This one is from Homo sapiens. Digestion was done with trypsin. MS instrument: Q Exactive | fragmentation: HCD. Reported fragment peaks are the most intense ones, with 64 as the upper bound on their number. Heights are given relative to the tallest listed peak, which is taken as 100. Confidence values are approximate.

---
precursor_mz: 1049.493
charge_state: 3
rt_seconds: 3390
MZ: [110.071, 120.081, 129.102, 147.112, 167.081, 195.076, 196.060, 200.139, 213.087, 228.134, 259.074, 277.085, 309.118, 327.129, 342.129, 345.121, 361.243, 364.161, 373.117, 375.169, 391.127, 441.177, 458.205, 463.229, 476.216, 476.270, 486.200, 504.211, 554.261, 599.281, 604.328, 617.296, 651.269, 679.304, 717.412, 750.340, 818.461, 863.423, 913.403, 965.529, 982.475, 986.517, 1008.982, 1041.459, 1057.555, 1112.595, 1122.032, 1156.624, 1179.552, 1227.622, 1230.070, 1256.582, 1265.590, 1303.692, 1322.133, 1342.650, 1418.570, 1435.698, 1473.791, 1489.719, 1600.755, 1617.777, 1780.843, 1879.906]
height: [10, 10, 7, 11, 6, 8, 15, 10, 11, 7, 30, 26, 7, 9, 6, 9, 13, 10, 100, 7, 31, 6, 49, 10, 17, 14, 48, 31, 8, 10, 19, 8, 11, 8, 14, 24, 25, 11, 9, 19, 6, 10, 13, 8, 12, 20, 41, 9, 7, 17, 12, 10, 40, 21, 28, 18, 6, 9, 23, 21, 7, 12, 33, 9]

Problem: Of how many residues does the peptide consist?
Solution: Number of residues: 26.

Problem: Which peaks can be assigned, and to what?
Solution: 147.112 = y_1 +K, 361.243 = y_3 +TL, 476.270 = y_4 +D, 604.328 = y_5 +Q, 717.412 = y_6 +L, 818.461 = y_7 +T, 965.529 = y_8 +F, 1112.595 = y_9 +F, 1227.622 = y_10 +D, 1342.650 = y_11 +D, 1489.719 = y_12 +F, 1617.777 = y_13 +Q, 1780.843 = y_14 +Y, 1879.906 = y_15 +V, 1008.982 = y_16 2+ +H, 1122.032 = y_18 2+ +PE, 1179.552 = y_19 2+ +D, 1230.070 = y_20 2+ +T, 1265.590 = y_21 2+ +A, 1322.133 = y_22 2+ +I, 1435.698 = y_24 2+ +NL, 277.085 = b_2 +EM(ox), 391.127 = b_3 +N, 504.211 = b_4 +L, 617.296 = b_5 +I, 129.102 = y_1-H2O, 1600.755 = y_13-NH3, 1256.582 = y_21-H2O 2+, 213.087 = b_2-CH4SO, 259.074 = b_2-H2O, 327.129 = b_3-CH4SO, 373.117 = b_3-H2O, 486.200 = b_4-H2O, 599.281 = b_5-H2O, 476.216 = a_4, 200.139 = internal NL-CO, 228.134 = internal NL, 342.129 = internal DPE, 364.161 = internal PEH, 375.169 = internal M(ox)NL, 463.229 = internal PEHV, 110.071 = immonium H, 120.081 = immonium F

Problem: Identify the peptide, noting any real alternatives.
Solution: EM(ox)NLIATDPEHVYQFDDFFTLQDTLK, 0.99

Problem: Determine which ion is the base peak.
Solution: Peak m/z 373.117 -> b_3-H2O: the first 3 residues (EMN), charge 1+ after loss of water.

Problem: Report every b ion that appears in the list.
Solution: b2, b3, b4 and b5.

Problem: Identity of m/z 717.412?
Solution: The peak at m/z 717.412 belongs to y_6, i.e. the last 6 residues (LQDTLK), charge 1+.